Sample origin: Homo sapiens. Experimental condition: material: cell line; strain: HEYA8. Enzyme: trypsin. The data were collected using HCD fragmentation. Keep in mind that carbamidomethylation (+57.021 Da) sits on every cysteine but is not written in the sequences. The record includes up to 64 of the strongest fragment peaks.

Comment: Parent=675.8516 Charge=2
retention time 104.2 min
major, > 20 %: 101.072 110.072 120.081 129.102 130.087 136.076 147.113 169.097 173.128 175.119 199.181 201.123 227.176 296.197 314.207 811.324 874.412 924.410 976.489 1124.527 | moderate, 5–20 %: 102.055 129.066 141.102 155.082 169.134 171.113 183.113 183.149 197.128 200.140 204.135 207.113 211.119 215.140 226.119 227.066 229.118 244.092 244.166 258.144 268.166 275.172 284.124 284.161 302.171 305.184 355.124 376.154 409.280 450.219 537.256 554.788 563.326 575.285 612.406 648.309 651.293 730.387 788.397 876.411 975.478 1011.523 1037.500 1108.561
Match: ILSLICNSSSEK
Probability: 0.99
Mods: only the fixed ones | Chemical formula: C56H99N15O21S | Calculated mass: 1349.6861 Da | Precursor error: +1.9 ppm | Cleavages seen: 8 of 11 | Protein match: Phospholipase A-2-activating protein (PLAA, Q9Y263) | Taxon: Homo sapiens | Precursor neutral mass: 1349.689 Da | Order not fixed by the main ion series: S9-E11
Peak labels: immonium E at 102.06, y1-H2O at 129.10, y1-NH3 at 130.09, y1 at 147.11, a2 at 199.18, b2 at 227.18, y2-H2O at 258.14, b3-H2O at 296.20, b3 at 314.21, b4-H2O at 409.28, y4 at 450.22, y5 at 537.26, y6 at 651.29, y7 at 811.32, y8 at 924.41, y9 at 1037.50, y10 at 1124.53